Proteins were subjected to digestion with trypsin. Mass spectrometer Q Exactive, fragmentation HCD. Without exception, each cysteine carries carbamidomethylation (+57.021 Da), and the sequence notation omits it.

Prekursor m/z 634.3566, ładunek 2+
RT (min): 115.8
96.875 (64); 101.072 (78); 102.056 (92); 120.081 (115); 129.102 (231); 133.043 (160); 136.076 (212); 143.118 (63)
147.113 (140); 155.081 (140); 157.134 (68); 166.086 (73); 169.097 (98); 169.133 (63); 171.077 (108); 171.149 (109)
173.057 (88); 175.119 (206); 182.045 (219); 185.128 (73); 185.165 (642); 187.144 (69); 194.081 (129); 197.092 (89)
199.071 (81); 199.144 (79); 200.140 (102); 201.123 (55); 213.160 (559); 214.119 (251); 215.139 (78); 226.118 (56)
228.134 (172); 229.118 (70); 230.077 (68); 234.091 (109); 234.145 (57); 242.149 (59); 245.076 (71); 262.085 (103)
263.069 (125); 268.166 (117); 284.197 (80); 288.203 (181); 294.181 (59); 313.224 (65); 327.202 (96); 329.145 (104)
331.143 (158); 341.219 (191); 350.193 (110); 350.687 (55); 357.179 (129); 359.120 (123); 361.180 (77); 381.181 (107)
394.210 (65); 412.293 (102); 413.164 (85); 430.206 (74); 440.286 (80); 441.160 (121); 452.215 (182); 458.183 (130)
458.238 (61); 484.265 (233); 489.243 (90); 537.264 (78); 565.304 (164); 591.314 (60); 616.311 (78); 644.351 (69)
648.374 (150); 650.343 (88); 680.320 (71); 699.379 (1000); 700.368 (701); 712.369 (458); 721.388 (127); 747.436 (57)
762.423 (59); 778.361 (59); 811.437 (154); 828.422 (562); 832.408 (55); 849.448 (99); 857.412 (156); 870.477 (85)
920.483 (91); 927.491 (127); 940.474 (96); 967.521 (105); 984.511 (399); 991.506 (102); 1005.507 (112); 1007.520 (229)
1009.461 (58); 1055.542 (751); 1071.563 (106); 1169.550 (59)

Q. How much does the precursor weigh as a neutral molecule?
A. 1266.699 Da, found by subtracting 1.00728 from the m/z and multiplying the difference by 2.

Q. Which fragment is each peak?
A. 102.056 [E immonium] | 175.119 [y1] | 185.165 [a2] | 213.160 [b2] | 228.134 [internal-AGV] | 242.149 [internal-LAG] | 268.166 [internal-PLG] | 284.197 [b3] | 313.224 [a4] | 341.219 [b4] | 350.193 [y7^2+] | 357.179 [internal-AGVE] | 361.180 [y3] | 412.293 [a5] | 440.286 [b5] | 489.243 [y5] | 648.374 [b7-H2O] | 699.379 [y7] | 828.422 [y8] | 927.491 [y9] | 984.511 [y10] | 1055.542 [y11]

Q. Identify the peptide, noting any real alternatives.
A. {"VLAGVEPLGAGER": 0.99}
Probably co-isolated: VNDEVFLAM(+15.99)SK (2+, m/z 634.81): 147.113 [y1] | 214.119 [b2] | 234.145 [y2] | 329.145 [b3] | 381.181 [y3] | 452.215 [y4] | 565.304 [y5] | 712.369 [y6] | 811.437 [y7] | 1169.550 [y10]